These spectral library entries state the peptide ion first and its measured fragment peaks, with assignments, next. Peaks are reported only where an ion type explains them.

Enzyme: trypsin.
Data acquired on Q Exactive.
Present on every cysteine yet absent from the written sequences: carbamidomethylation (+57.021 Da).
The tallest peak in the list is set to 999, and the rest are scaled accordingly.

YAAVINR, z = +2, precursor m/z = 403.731
136.076, 999 [imm Y]
572.353, 393 [y5]
207.114, 331 [a2]
643.390, 241 [y6]
235.108, 168 [b2]
175.120, 153 [y1]
272.136, 135 [y2-NH3]
501.316, 98 [y4]
385.221, 53 [y3-NH3]
143.119, 53 [internal AV-CO]
289.163, 42 [y2]
242.151, 38 [internal AAV]
158.093, 38 [y1-NH3]
171.114, 38 [internal AV]
306.147, 25 [b3]
555.328, 22 [y5-NH3]
228.134, 21 [internal IN]
112.088, 17 [imm R-NH3]
185.166, 16 [internal VI-CO]
115.087, 16 [internal AA-CO]
143.082, 14 [internal AA]
284.198, 13 [internal AVI]
213.161, 12 [internal VI]
Confidence: 0.99